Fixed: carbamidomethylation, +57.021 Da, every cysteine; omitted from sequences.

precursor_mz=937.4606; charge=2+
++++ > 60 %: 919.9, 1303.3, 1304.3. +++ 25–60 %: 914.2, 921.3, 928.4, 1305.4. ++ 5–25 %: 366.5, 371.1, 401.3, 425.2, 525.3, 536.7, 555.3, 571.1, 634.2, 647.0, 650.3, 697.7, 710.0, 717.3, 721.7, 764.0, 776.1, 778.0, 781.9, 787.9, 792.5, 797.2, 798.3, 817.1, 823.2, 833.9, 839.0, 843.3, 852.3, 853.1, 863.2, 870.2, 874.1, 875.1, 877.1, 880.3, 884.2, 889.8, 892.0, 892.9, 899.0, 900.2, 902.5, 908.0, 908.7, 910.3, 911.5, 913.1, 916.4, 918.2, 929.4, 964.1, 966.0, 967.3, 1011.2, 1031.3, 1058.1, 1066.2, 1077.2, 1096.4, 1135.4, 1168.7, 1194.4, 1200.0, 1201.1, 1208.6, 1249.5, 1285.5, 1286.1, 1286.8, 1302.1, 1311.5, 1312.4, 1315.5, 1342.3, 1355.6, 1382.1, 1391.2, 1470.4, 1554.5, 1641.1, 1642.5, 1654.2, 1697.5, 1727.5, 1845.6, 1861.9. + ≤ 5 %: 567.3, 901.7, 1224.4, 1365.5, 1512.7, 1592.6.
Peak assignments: 1077.2 = y10; 1303.3 = y12 +PE; 852.3 = y17++; 908.7 = y18++ +L; 571.1 = b7; 797.2 = b9 +PE; 910.3 = b10 +L; 967.3 = b11 +G; 1096.4 = b12 +E; 1224.4 = b13 +Q; 1311.5 = b14 +S; 1727.5 = b18; 1285.5 = y12-H2O; 1470.4 = y14-H2O; 425.2 = b6-H2O; 1365.5 = b15-NH3; 928.4 = parent-H2O++
Ranking:
#1 GLGTGGKPELGEQSAEESK (0.99)
Calculated mass: 1872.9065 Da
Backbone bonds with an ion: 10 of 18
Neutral mass: 1872.907 Da

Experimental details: Derived from Ceratopteris richardii. Sample conditions: run type: fraction series; material: frond extract; extract: native extract, size exclusion chromatography. Proteins were subjected to digestion with trypsin. Spectrometer: Orbitrap Fusion. Fragment m/z values are accurate only to about 0.5.